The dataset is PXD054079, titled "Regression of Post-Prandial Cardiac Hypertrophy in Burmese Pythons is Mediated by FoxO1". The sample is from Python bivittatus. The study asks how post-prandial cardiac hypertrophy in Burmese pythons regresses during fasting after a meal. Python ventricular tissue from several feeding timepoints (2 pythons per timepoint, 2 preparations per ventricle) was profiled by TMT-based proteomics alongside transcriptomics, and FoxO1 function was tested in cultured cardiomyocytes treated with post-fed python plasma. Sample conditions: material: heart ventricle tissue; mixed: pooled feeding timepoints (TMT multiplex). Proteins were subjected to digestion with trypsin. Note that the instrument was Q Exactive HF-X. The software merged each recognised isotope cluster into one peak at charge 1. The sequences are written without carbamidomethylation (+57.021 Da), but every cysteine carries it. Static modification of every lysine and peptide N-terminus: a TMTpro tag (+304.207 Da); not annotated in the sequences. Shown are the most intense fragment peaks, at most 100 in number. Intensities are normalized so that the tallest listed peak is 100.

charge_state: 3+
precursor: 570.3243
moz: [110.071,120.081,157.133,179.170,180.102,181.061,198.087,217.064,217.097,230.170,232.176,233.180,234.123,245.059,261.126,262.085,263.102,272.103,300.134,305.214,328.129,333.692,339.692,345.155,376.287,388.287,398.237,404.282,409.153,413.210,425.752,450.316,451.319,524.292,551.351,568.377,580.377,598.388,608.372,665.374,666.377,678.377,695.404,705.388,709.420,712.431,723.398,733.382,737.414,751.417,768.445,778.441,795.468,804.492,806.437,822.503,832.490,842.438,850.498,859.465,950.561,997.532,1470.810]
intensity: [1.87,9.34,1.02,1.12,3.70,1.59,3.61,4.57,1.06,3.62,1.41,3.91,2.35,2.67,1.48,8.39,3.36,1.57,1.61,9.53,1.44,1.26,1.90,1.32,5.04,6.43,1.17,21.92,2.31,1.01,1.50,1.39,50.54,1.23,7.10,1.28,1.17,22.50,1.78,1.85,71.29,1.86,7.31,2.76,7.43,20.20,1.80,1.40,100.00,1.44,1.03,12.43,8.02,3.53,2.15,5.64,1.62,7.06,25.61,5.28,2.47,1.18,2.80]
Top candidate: VFDAIM[+15.9949]NFK
Conf.: high, 99%
Modifications: oxidation on M6; Molecular formula: C67[13C]14H127N13[15N]4O20S; Monoisotopic mass: 1707.9515 Da; Cleavages seen: 8 of 8; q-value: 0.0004; Measured neutral mass: 1707.951 Da; Residues whose order the peaks leave open: none
Labelled peaks:
F immonium 120.081
internal IM[+15.9949] 261.126
internal M[+15.9949]N 262.085
internal FD 263.102
cleaved tag 305.214
a1 376.287
b1 404.282
internal M[+15.9949]NF 409.153
y1 451.319
b2 551.351
y2-H2O 580.377
y2 598.388
b3 666.377
y3-NH3 695.404
a4 709.420
y3 712.431
b4 737.414
y4-CH4SO 795.468
a5 822.503
b5-H2O 832.490
y4-NH3 842.438
b5 850.498
y4 859.465
b6 997.532